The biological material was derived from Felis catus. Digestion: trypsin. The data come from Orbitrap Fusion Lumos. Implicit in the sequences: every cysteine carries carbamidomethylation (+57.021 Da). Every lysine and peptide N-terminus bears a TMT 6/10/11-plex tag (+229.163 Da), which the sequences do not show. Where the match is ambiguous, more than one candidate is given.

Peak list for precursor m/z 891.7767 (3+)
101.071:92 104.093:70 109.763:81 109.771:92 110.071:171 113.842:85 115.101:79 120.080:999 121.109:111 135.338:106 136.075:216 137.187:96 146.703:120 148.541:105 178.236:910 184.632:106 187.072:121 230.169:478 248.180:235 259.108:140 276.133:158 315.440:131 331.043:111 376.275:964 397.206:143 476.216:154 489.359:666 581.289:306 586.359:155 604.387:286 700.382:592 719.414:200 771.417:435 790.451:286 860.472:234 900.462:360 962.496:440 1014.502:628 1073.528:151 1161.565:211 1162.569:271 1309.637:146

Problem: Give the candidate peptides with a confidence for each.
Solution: NLQDAENFFQFQGDADDLK 0.99

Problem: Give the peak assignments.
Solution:
376.275 y1
489.359 y2
604.387 y3
719.414 y4
790.451 y5
962.496 y7
700.382 b4
771.417 b5
900.462 b6
1014.502 b7
1161.565 b8
1073.528 y8-NH3
187.072 internal DA
276.133 internal FQ
101.071 imm. Q
120.080 imm. F
230.169 whole tag
1162.569 b8 13C

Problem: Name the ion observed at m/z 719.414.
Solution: Ion y4 is the peak at m/z 719.414: the last 4 residues (DDLK), charge 1+.